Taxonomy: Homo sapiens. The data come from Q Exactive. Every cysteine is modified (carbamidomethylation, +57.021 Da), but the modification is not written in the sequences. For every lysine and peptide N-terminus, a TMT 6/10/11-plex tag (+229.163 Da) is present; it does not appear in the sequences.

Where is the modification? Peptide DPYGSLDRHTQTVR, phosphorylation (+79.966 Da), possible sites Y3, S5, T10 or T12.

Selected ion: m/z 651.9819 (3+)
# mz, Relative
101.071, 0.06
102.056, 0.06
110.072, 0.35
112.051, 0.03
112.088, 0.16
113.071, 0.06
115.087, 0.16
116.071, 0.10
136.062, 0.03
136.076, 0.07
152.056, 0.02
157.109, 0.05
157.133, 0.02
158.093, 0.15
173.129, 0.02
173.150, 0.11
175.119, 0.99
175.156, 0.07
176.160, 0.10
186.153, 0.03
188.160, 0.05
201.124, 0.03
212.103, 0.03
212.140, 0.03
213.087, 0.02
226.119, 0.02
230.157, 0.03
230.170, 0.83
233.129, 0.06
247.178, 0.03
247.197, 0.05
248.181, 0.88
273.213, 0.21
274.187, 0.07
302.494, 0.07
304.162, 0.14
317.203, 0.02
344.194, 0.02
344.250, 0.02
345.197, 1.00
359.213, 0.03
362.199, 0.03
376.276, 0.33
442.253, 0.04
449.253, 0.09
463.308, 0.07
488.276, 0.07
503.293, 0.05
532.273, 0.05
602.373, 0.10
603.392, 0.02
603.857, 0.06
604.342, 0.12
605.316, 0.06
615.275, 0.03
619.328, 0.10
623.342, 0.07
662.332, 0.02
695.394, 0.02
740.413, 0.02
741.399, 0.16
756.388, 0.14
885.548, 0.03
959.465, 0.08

The observation of b3 at 605.316 and b4 at 662.332 is consistent with S5 and inconsistent with Y3. Judged by y7^2+ at 449.253 and y5 at 604.342, the fit is to S5 and not to T10. Putting the modification on S5 matches y7^2+ at 449.253, y4 at 503.293 and y5 at 604.342; putting it on T12 does not. Assigned site S5: DPYGS(ph)LDRHTQTVR.

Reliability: 99%
Labelled peaks:
101.071 immonium Q
110.072 immonium H
112.088 immonium R-NH3
136.076 immonium Y
157.109 y1-H2O
158.093 y1-NH3
173.129 int TV-CO
175.119 y1
201.124 int TV
230.170 intact tag
274.187 y2
317.203 a1
345.197 b1
362.199 y6-H2O^2+
442.253 b2
449.253 y7^2+
503.293 y4
604.342 y5
605.316 b3
619.328 prec-H3PO4^3+
662.332 b4
741.399 y6
756.388 y13-H3PO4^2+
959.465 b7-H3PO4